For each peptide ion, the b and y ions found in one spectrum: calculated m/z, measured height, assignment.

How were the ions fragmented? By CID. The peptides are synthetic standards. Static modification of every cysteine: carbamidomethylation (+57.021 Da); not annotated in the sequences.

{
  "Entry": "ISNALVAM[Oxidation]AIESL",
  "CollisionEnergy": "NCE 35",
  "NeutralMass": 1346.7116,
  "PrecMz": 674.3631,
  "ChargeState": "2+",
  "mz_array": [219.134, 348.177, 386.203, 461.261, 499.287, 532.298, 598.356, 750.370, 816.428, 849.439, 887.466, 962.523, 1000.550, 1033.560, 1129.592, 1216.624],
  "intensity_array": [6.00, 6.00, 5.00, 6.00, 14.00, 16.00, 64.01, 100.00, 13.00, 21.00, 7.00, 5.00, 21.00, 2.00, 18.01, 4.00],
  "ann": ["y(2)", "y(3)", "b(4)", "y(4)", "b(5)", "y(5)", "b(6)", "y(7)", "b(8)", "y(8)", "b(9)", "y(9)", "b(10)", "y(10)", "b(11)", "b(12)"]
}

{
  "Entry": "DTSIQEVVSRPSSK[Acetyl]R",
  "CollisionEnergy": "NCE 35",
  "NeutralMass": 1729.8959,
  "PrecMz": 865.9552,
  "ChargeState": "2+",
  "mz_array": [345.224, 519.289, 529.309, 593.831, 616.341, 657.860, 674.299, 714.402, 757.918, 772.442, 773.368, 808.442, 859.474, 958.543, 1115.569, 1299.654, 1556.792],
  "intensity_array": [2.00, 1.00, 12.00, 2.00, 22.00, 4.00, 2.00, 2.00, 4.00, 2.00, 2.00, 100.00, 1.00, 2.00, 13.00, 1.00, 5.00],
  "ann": ["y(2)", "y(4)", "y(9)^2+", "y(10)^2+", "y(5)", "y(11)^2+", "b(6)", "y(12)^2+", "y(13)^2+", "y(6)", "b(7)", "y(14)^2+", "y(7)", "y(8)", "b(10)", "b(12)", "b(14)"]
}

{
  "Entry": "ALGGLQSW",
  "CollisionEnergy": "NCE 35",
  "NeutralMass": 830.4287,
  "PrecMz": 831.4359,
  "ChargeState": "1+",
  "mz_array": [242.150, 292.129, 299.171, 412.255, 420.188, 533.272, 540.314, 590.293, 627.346, 647.315, 760.399],
  "intensity_array": [1.00, 3.00, 11.00, 20.00, 27.00, 5.00, 60.01, 5.00, 100.00, 40.99, 2.00],
  "ann": ["b(3)", "y(2)", "b(4)", "b(5)", "y(3)", "y(4)", "b(6)", "y(5)", "b(7)", "y(6)", "y(7)"]
}

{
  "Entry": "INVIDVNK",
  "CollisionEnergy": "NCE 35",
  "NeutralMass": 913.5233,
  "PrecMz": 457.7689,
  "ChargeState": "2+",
  "mz_array": [147.113, 228.134, 261.156, 327.203, 360.224, 440.287, 475.251, 588.335, 654.382, 687.404, 801.446],
  "intensity_array": [8.70, 60.89, 95.65, 30.44, 8.70, 100.00, 34.79, 78.27, 8.70, 86.96, 17.40],
  "ann": ["y(1)", "b(2)", "y(2)", "b(3)", "y(3)", "b(4)", "y(4)", "y(5)", "b(6)", "y(6)", "y(7)"]
}

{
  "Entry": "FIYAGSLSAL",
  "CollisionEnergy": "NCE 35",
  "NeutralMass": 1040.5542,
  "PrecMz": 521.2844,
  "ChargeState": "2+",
  "mz_array": [203.139, 261.160, 290.171, 403.255, 424.223, 490.287, 495.260, 547.309, 552.282, 618.346, 639.314, 752.398, 781.409, 839.430, 894.493, 910.467],
  "intensity_array": [17.10, 22.37, 25.00, 57.89, 40.79, 50.00, 31.57, 34.20, 44.74, 63.14, 78.91, 48.67, 25.00, 34.20, 2.63, 100.00],
  "ann": ["y(2)", "b(2)", "y(3)", "y(4)", "b(3)", "y(5)", "b(4)", "y(6)", "b(5)", "y(7)", "b(6)", "b(7)", "y(8)", "b(8)", "y(9)", "b(9)"]
}

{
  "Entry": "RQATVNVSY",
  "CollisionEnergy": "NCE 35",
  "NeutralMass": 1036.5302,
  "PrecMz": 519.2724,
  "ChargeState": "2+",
  "mz_array": [182.081, 269.113, 356.204, 368.182, 385.219, 428.735, 457.252, 482.225, 556.320, 581.293, 670.363, 682.341, 769.432, 856.464],
  "intensity_array": [21.00, 58.98, 2.00, 5.00, 18.99, 64.99, 3.00, 8.00, 13.00, 2.00, 11.00, 1.00, 100.00, 40.99],
  "ann": ["y(1)", "y(2)", "b(3)", "y(3)", "b(7)^2+", "b(8)^2+", "b(4)", "y(4)", "b(5)", "y(5)", "b(6)", "y(6)", "b(7)", "b(8)"]
}

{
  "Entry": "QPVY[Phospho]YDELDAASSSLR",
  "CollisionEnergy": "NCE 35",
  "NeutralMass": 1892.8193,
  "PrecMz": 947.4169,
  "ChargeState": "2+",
  "mz_array": [288.203, 325.187, 375.235, 403.704, 460.246, 462.267, 524.767, 549.299, 568.217, 582.281, 620.336, 663.812, 691.373, 731.280, 785.327, 806.400, 834.861, 846.307, 883.388, 919.484, 975.350, 1048.527, 1088.434, 1163.554, 1203.461, 1274.498, 1326.617, 1345.535, 1432.567, 1519.599, 1569.647, 1606.631, 1668.715, 1719.715, 1765.768],
  "intensity_array": [2.00, 2.00, 13.00, 1.00, 2.00, 29.00, 3.00, 100.00, 2.00, 3.00, 56.98, 4.00, 64.99, 4.00, 16.00, 96.00, 17.00, 8.00, 24.00, 71.00, 6.00, 38.99, 5.00, 52.98, 8.00, 3.00, 39.99, 6.00, 2.00, 2.00, 10.00, 2.00, 8.00, 4.00, 1.00],
  "ann": ["y(2)", "b(3)", "y(3)", "y(8)^2+", "y(9)^2+", "y(4)", "y(10)^2+", "y(5)", "b(4)", "y(11)^2+", "y(6)", "y(12)^2+", "y(7)", "b(5)", "y(13)^2+", "y(8)", "y(14)^2+", "b(6)", "y(15)^2+", "y(9)", "b(7)", "y(10)", "b(8)", "y(11)", "b(9)", "b(10)", "y(12)", "b(11)", "b(12)", "b(13)", "y(13)", "b(14)", "y(14)", "b(15)", "y(15)"]
}

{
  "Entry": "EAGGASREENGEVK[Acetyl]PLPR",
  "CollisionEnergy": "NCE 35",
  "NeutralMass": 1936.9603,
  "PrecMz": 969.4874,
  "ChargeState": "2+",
  "mz_array": [272.172, 385.256, 386.167, 444.196, 473.199, 482.309, 526.298, 529.729, 590.820, 594.250, 629.300, 643.784, 652.414, 728.837, 733.392, 751.482, 758.343, 776.908, 812.426, 833.905, 840.937, 869.448, 880.525, 882.432, 887.385, 904.966, 937.547, 1001.428, 1051.589, 1058.450, 1180.632, 1187.492, 1286.561, 1309.675, 1456.666, 1465.776, 1553.719, 1666.803, 1763.856, 1808.925],
  "intensity_array": [3.00, 3.00, 5.00, 2.00, 2.00, 60.01, 4.00, 4.00, 4.00, 6.00, 2.00, 2.00, 37.99, 5.00, 8.00, 79.00, 15.00, 7.00, 9.00, 4.00, 22.00, 37.99, 8.00, 4.00, 50.00, 100.00, 77.00, 9.00, 79.00, 7.00, 30.00, 56.98, 26.00, 32.01, 58.98, 1.00, 2.00, 18.99, 5.00, 1.00],
  "ann": ["y(2)", "y(3)", "b(5)", "b(9)^2+", "b(6)", "y(4)", "y(9)^2+", "b(11)^2+", "y(10)^2+", "b(12)^2+", "b(7)", "b(13)^2+", "y(5)", "b(14)^2+", "y(12)^2+", "y(6)", "b(8)", "y(13)^2+", "y(14)^2+", "b(16)^2+", "y(15)^2+", "y(16)^2+", "y(7)", "b(17)^2+", "b(9)", "y(17)^2+", "y(8)", "b(10)", "y(9)", "b(11)", "y(10)", "b(12)", "b(13)", "y(11)", "b(14)", "y(12)", "b(15)", "b(16)", "b(17)", "y(17)"]
}

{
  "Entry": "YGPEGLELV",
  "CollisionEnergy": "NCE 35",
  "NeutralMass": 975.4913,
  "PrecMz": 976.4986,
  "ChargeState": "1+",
  "mz_array": [447.187, 504.209, 530.318, 617.293, 746.336, 756.414, 813.435, 859.420],
  "intensity_array": [8.00, 3.00, 2.00, 18.01, 39.99, 28.00, 4.00, 100.00],
  "ann": ["b(4)", "b(5)", "y(5)", "b(6)", "b(7)", "y(7)", "y(8)", "b(8)"]
}

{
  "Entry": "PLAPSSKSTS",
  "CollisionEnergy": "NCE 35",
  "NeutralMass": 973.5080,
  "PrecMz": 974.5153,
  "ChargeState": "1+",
  "mz_array": [422.225, 466.266, 509.257, 553.298, 596.289, 681.393, 693.341, 764.378, 768.425, 869.473, 877.463],
  "intensity_array": [2.00, 1.00, 3.00, 4.00, 2.00, 30.00, 100.00, 31.01, 12.00, 39.99, 3.00],
  "ann": ["y(4)", "b(5)", "y(5)", "b(6)", "y(6)", "b(7)", "y(7)", "y(8)", "b(8)", "b(9)", "y(9)"]
}